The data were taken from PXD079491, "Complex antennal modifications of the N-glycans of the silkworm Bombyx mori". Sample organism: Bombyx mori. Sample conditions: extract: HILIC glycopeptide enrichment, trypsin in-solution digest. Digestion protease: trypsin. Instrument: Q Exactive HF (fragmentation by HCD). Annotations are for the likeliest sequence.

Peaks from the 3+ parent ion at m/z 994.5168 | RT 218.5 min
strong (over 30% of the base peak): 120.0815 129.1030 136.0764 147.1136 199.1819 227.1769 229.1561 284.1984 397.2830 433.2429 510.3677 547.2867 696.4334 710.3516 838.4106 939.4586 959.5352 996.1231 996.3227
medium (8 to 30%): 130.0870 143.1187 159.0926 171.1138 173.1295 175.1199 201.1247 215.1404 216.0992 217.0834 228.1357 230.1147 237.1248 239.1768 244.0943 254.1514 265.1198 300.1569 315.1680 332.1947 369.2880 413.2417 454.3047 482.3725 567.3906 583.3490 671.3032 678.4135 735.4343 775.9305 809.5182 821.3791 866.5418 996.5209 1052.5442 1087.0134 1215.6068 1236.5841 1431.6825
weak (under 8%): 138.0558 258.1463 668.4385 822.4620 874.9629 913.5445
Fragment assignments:
  147.11 y1 +K
  332.19 y3 +GQ
  433.24 y4 +T
  547.29 y5 +N
  710.35 y6 +Y
  838.41 y7 +Q
  939.46 y8 +T
  1052.54 y9 +L
  1215.61 y10 +Y
  1431.68 y12 +SE
  1087.01 y20²⁺
  1236.58 y23²⁺ +GEI
  171.11 b2 +GI
  284.20 b3 +I
  397.28 b4 +L
  510.37 b5 +I
  567.39 b6 +G
  696.43 b7 +E
  809.52 b8 +I
  866.54 b9 +G
  129.10 y1-H2O
  130.09 y1-NH3
  258.15 y2-NH3
  315.17 y3-NH3
  821.38 y7-NH3
  143.12 a2
  369.29 a4
  482.37 a5
  668.44 a7
  199.18 internal II-CO
  215.14 internal LT
  216.10 internal NT
  217.08 internal SE
  227.18 internal II
  228.14 internal IGG
  230.11 internal TQ
  300.16 internal IGE
  413.24 internal LIGE
  136.08 imm(Y)
Candidate sequences:
1. GIILIGEIGGNAEELASEYLTQYNTGQK [99%]
Modifications: none; Theoretical neutral mass: 2980.5029 Da; Matched intensity: 67%; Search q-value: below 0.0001; Protein match: Succinate--CoA ligase [ADP/GDP-forming] subunit alpha, mitochondrial (101739881, H9JTB8); Position in protein: 236-263; Neutral mass: 2980.529 Da